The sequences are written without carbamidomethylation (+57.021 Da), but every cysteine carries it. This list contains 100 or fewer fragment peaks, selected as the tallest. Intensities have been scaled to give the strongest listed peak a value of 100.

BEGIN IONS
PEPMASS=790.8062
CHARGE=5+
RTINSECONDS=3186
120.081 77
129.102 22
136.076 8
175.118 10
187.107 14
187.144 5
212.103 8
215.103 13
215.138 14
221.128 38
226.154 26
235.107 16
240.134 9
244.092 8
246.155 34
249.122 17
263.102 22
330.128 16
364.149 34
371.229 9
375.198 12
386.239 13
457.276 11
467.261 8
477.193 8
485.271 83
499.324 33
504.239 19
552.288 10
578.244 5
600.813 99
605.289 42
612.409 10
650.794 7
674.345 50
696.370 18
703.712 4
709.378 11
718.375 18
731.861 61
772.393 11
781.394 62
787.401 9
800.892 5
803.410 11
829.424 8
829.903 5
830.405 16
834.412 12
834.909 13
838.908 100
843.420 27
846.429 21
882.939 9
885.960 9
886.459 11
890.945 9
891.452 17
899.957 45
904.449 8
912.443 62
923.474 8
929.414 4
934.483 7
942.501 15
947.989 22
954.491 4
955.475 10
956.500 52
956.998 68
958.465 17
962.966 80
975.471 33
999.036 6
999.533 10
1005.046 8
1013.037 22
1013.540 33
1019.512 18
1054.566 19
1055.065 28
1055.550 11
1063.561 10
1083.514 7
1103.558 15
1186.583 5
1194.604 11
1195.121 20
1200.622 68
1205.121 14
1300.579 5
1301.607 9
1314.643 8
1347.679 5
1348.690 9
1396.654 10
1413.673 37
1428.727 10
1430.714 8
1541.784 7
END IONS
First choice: KGEGLPNFDNNNIKGSLIITFDVDFPKEQLTEEAR at M+1 90%
Molecular formula: C175H274N46O58
Share of listed intensity explained: 83%
From protein: DnaJ homolog subfamily B member 11 (DNAJB11, Q9UBS4)
Position in protein: 302-336
Residues whose order the peaks leave open: K1-L5, P6-N7, F8-D9, G15-L17
Identified fragments: immonium F (120.081), y1 (175.118), int. DV-CO (187.107), int. IT-CO (187.144), int. PN (212.103), int. DV (215.103), int. IT (215.138), int. TF-CO (221.128), int. PK (226.154), int. FD-CO (235.107), int. GEG (244.092), y2 (246.155), int. TF (249.122), int. FD (263.102), int. DVD (330.128), int. TFD (364.149), int. GSLI (371.229), y3 (375.198), int. IKGS (386.239), a5 (457.276), b5-H2O (467.261), b5 (485.271), y4 (504.239), y9++ (552.288), y10++ (600.813), y5 (605.289), b12++ (650.794), y11++ (674.345), b7 (696.370), b20+++ (709.378), y6 (718.375), y12++ (731.861), y13-H2O++ (772.393), y13++ (781.394), y21+++ (803.410), y14-H2O++ (829.903), y14-NH3++ (830.405), b16-H2O++ (834.412), b16-NH3++ (834.909), y14++ (838.908), y7 (846.429), b17-H2O++ (890.945), b17-NH3++ (891.452), b17++ (899.957), y15++ (912.443), b18-NH3++ (947.989), b18++ (956.500), b18++ iso1 (956.998), b9 (958.465), y16++ (962.966), y8 (975.471), b19++ (1013.037), b19++ iso1 (1013.540), y17++ (1019.512), b20-H2O++ (1054.566), b20-H2O++ iso1 (1055.065), b20++ (1063.561), y9 (1103.558), b22++ (1194.604), y10 (1200.622), b12 (1300.579), y11 (1347.679), y11 iso1 (1348.690), b13-NH3 (1396.654), b13 (1413.673), b14 (1541.784)

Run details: The analysed material came from Homo sapiens. Proteolysis: trypsin. Fragmentation = HCD.